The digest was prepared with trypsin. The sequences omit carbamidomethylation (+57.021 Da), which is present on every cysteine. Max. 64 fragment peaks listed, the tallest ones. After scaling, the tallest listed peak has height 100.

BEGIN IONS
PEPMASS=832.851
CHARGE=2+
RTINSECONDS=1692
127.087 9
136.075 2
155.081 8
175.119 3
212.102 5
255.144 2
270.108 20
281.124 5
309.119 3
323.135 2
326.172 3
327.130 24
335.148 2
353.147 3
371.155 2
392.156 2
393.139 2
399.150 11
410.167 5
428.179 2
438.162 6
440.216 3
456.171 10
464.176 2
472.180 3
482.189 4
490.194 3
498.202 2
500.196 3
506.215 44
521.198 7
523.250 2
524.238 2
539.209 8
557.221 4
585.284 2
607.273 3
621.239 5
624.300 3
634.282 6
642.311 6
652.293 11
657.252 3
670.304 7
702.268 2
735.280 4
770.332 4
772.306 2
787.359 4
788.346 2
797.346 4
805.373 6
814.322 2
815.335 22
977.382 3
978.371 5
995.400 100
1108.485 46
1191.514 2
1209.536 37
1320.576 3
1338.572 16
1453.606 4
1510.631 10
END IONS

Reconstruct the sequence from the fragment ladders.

Precursor: m/z 832.851; charge: 2+; neutral mass: 1663.687 Da.

Here is the y series, read from the C-terminus and starting from water plus a proton (19.018):
y1 175.119: +156.101 = R
y2 335.148: +160.029 = C(+57.02)
y4 506.215: +171.067 = a gap that could be G + N
y5 621.239: +115.024 = D
y6 735.280: +114.041 = N
y8 995.400: +260.120 = a gap that could be L/I + M(+15.99), or P + Y
y9 1108.485: +113.085 = L/I
y10 1209.536: +101.051 = T
y11 1338.572: +129.036 = E
y12 1453.606: +115.034 = D
y13 1510.631: +57.025 = G
MH+ - last y ion: 154.06 = a gap that could be G + P

b ions in order from the N-terminus, measured from a proton (1.007):
b2 155.081: +154.074 = a gap that could be G + P
b3 212.102: +57.021 = G
b4 327.130: +115.028 = D
b5 456.171: +129.041 = E
b6 557.221: +101.050 = T
b7 670.304: +113.083 = L/I

These steps get as far as <gap 154.074>GDETL<gap 260.120>ND<gap 171.067>CR, leaving the gaps open. Each L may be isoleucine.

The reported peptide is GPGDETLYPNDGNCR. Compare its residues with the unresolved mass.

Gap 154.074 -> GP (154.074)
Gap 260.120 -> YP (260.116)
Gap 171.067 -> GN (171.064)
Peptide mass: 1663.690 Da (calculated).

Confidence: 99%
Annotated peaks: 175.12: y1; 335.15: y2; 506.22: y4; 621.24: y5; 735.28: y6; 995.40: y8; 498.20: y8^2; 1108.49: y9; 1209.54: y10; 1338.57: y11; 1453.61: y12; 1510.63: y13; 155.08: b2; 212.10: b3; 327.13: b4; 456.17: b5; 557.22: b6; 670.30: b7; 814.32: y7-H2O; 977.38: y8-H2O; 978.37: y8-NH3; 1191.51: y10-H2O; 1320.58: y11-H2O; 309.12: b4-H2O; 438.16: b5-H2O; 539.21: b6-H2O; 652.29: b7-H2O; 127.09: a2; 428.18: a5; 642.31: a7; 270.11: internal PGD; 399.15: internal PGDE; 490.19: internal YPND; 500.20: internal PGDET; 136.08: Y immonium